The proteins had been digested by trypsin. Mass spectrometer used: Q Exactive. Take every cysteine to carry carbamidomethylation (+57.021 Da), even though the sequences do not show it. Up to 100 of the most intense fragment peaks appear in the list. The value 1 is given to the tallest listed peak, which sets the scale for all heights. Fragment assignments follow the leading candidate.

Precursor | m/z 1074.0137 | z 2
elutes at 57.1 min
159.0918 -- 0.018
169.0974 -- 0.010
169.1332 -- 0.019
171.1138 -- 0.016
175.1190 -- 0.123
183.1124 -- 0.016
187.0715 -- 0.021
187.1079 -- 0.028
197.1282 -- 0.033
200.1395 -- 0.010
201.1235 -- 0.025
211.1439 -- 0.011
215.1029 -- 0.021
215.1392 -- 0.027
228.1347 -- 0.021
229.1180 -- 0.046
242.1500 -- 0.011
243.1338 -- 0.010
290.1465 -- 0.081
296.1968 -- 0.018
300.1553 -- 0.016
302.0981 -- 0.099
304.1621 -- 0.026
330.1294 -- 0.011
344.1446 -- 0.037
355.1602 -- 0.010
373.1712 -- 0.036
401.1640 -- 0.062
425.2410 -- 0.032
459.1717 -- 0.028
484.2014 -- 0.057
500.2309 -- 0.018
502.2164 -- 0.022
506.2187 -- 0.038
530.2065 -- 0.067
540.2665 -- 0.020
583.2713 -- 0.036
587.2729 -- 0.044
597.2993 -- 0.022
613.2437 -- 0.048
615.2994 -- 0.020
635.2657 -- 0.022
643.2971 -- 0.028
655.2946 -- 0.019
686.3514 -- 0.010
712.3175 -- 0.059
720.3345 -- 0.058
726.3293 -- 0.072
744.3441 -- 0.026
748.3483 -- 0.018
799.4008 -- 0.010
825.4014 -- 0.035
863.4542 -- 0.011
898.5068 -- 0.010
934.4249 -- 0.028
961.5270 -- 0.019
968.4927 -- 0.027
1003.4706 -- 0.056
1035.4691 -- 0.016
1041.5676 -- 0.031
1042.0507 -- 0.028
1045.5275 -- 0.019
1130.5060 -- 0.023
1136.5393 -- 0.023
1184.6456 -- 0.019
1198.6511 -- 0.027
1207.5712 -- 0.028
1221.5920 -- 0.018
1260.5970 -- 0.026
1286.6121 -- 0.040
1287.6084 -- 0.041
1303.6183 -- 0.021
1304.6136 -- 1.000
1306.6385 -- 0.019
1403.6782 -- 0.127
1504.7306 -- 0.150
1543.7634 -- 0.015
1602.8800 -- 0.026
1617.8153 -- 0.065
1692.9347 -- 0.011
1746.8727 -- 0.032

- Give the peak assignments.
  1304.6136 (y11); 1504.7306 (y13); 1403.6782 (y12); 175.1190 (y1); 302.0981 (b3); 290.1465 (y2); 726.3293 (b7-H2O); 530.2065 (b5); 1617.8153 (y14); 401.1640 (b4); 229.1180 (int(VE)); 1287.6084 (y11-NH3); 1286.6121 (y11-H2O); 506.2187 (y4); 344.1446 (int(DVE)); 373.1712 (a4); 825.4014 (b8-H2O); 197.1282 (int(VP)); 1746.8727 (y15); 1207.5712 (y10); 459.1717 (int(DDVE)); 643.2971 (b6); 934.4249 (y7); 187.1079 (int(DV-CO)); 215.1392 (int(LT)); 744.3441 (b7); 201.1235 (int(TV)); 1136.5393 (y9); 502.2164 (a5); 635.2657 (y5); 187.0715 (b2); 215.1029 (int(DV)); 615.2994 (a6); 169.1332 (int(VP-CO)); 748.3483 (y6); 159.0918 (W immonium); 183.1124 (int(TV-H2O)); 1035.4691 (y8); 330.1294 (int(DDV)); 169.0974 (int(PA)); 243.1338 (int(EL))

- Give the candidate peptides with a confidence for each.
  {"ADDVELTVPATTWLETDDR": "firm, 99%"}

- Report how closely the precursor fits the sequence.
  Compared with the calculated m/z (1074.0106), the error amounts to +2.9 ppm.

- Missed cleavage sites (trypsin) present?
  None present.

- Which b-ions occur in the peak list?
  b2, b3, b4, b5, b6 and b7.